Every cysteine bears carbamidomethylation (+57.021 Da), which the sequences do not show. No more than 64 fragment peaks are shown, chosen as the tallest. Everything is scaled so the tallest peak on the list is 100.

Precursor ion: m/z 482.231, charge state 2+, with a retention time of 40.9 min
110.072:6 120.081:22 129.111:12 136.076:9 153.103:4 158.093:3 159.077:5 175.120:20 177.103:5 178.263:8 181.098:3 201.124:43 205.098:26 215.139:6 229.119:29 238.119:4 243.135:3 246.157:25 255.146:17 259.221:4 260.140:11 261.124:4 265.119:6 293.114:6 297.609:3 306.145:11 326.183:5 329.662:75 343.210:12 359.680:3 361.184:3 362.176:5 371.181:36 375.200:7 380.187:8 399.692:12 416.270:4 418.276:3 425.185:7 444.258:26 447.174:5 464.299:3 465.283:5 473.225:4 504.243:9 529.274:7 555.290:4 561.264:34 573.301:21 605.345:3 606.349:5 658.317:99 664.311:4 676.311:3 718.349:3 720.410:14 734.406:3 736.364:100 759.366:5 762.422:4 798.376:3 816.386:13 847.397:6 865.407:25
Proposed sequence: FGTPGEEAR
Estimated confidence: 99%
Not ruled out: n/a
Modified residues: none; Calculated monoisotopic mass: 962.4458 Da; Intensity explained: 48%; Cleavages seen: 8 of 8; From protein: Alanine--tRNA ligase (alaS1, Q2K9B7); Taxon: Rhizobium etli; Observed mass: 962.447 Da
Peak annotations: immonium F at 120.081; y1-NH3 at 158.093; internal GT at 159.077; y1 at 175.120; a2 at 177.103; b2 at 205.098; y2 at 246.157; b3 at 306.145; y6 2+ at 329.662; y7-H2O 2+ at 371.181; y3 at 375.200; y7 2+ at 380.187; y8-H2O 2+ at 399.692; prec-H2O 2+ at 473.225; y4 at 504.243; y5 at 561.264; y6 at 658.317; y7 at 759.366; y8-H2O at 798.376; y8 at 816.386

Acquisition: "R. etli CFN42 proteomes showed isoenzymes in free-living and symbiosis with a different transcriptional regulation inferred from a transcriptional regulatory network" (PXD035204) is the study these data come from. Derived from Rhizobium etli CFN 42. Sample conditions: strain: CFN42; material: free-living cells; setting: free-living culture; time: 6 h growth; medium: minimal medium with ammonium chloride and succinate. Digested with trypsin. MS2 spectra: HCD, acquired on LTQ.